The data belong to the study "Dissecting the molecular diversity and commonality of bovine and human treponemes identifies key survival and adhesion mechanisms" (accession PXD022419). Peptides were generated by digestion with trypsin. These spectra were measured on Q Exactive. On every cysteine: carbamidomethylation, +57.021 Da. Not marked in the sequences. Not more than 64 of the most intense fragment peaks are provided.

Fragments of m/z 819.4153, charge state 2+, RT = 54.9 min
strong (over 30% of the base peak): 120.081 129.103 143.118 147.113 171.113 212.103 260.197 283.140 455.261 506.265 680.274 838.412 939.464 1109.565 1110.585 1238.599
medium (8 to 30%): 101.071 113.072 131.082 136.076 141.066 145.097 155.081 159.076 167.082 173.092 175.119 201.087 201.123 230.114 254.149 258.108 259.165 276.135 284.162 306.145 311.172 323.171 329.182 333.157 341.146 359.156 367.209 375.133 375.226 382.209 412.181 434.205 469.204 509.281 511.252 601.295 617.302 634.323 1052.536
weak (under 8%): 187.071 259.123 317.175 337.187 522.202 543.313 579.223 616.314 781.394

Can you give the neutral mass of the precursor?
M = (m/z − 1.00728) × 2 = 1636.816 Da.

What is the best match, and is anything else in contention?
VAGTAEGITGFQMDIK
Confidence: 99%

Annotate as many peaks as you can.
939.464 [y8] | 171.113 [b2] | 212.103 [AGT-18 internal] | 143.118 [a2] | 838.412 [y7] | 260.197 [y2] | 120.081 [F immonium] | 147.113 [y1] | 129.103 [y1-18] | 1109.565 [y10] | 506.265 [y4] | 1238.599 [y11] | 311.172 [b4-18] | 230.114 [AGT internal] | 375.133 [QMD internal] | 159.076 [GT internal] | 434.205 [TGFQ internal] | 201.087 [AE internal] | 258.108 [AEG internal] | 173.092 [TA internal] | 276.135 [FQ internal] | 101.071 [Q immonium] | 375.226 [y3] | 333.157 [GFQ internal] | 634.323 [y5] | 1052.536 [y9] | 329.182 [b4] | 511.252 [b6-18] | 131.082 [GT-28 internal] | 617.302 [y5-17] | 141.066 [GT-18 internal] | 145.097 [TA-28 internal] | 359.156 [GTAE internal] | 306.145 [TGF internal] | 155.081 [TA-18 internal] | 382.209 [b5-18] | 781.394 [y6] | 187.071 [EG internal] | 616.314 [y5-18] | 522.202 [FQMD internal]